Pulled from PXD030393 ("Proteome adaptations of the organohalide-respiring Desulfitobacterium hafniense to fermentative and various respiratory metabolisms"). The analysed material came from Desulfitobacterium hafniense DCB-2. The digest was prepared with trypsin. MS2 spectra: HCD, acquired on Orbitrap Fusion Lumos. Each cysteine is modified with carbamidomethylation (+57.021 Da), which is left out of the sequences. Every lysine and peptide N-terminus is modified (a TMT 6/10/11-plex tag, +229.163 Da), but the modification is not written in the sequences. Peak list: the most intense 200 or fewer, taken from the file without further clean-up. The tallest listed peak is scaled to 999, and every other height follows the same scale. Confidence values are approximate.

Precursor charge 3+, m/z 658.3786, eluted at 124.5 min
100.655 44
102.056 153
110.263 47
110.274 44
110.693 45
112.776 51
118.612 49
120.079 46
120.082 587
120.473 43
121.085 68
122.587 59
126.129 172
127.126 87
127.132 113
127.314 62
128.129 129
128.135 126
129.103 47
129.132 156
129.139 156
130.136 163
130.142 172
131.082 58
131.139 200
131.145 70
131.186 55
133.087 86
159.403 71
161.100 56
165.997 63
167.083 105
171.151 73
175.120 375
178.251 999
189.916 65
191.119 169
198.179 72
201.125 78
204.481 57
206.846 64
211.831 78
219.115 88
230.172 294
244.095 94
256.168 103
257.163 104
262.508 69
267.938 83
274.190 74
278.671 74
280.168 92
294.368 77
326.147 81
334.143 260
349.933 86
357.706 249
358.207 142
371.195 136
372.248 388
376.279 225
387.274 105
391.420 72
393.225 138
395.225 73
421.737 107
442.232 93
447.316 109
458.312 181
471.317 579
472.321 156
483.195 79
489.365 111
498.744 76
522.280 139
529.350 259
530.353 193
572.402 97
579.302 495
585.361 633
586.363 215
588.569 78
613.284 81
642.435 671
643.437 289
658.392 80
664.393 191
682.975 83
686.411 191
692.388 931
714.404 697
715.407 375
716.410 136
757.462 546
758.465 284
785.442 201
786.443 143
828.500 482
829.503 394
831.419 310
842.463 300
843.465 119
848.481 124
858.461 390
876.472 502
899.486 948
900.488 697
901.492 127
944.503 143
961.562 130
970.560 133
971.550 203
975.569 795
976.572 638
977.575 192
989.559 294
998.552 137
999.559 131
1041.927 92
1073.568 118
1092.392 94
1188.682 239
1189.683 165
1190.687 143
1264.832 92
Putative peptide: AAVNEAGGVFADIAALVR
How sure: 99%
Theoretical neutral mass: 1972.0945 Da; Error: +9.9 ppm; Cleavages seen: 16 of 17; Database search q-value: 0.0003; From protein: Methyl-accepting chemotaxis sensory transducer (Dhaf_3774, B8FRN0); Location: 475-492; Observed mass: 1972.114 Da; Cleavage: one end was not made by the enzyme; Residues whose order the peaks leave open: A1-A2
What each peak is: y1 175.120 | y2 274.190 | y3 387.274 | y4 458.312 | y5 529.350 | y6 642.435 | y7 757.462 | y8 828.500 | y9 975.569 | y12 1188.682 | b2 372.248 | b3 471.317 | b4 585.361 | b5 714.404 | b6 785.442 | b7 842.463 | b8 899.486 | b9 998.552 | y2-NH3 257.163 | a5 686.411 | a9 970.560 | int. FA-CO 191.119 | int. FA 219.115 | int. NE 244.095 | int. IAA 256.168 | int. FAD 334.143 | int. ADIA 371.195 | immonium E 102.056 | immonium F 120.082 | whole tag 230.172 | reporter ion 126.129 | reporter ion 127.126 | reporter ion 127.132 | reporter ion 128.129 | reporter ion 128.135 | reporter ion 129.132 | reporter ion 129.139 | reporter ion 130.136 | reporter ion 130.142 | reporter ion 131.139 | reporter ion 131.145 | immonium F M+1 121.085 | b3 M+1 472.321 | b4 M+1 586.363 | y6 M+1 643.437 | b5 M+1 715.407 | b5 M+2 716.410 | y7 M+1 758.465 | b6 M+1 786.443 | y8 M+1 829.503 | b7 M+1 843.465 | b8 M+1 900.488 | b8 M+2 901.492 | y9 M+1 976.572 | y9 M+2 977.575 | b9 M+1 999.559 | y12 M+1 1189.683 | y12 M+2 1190.687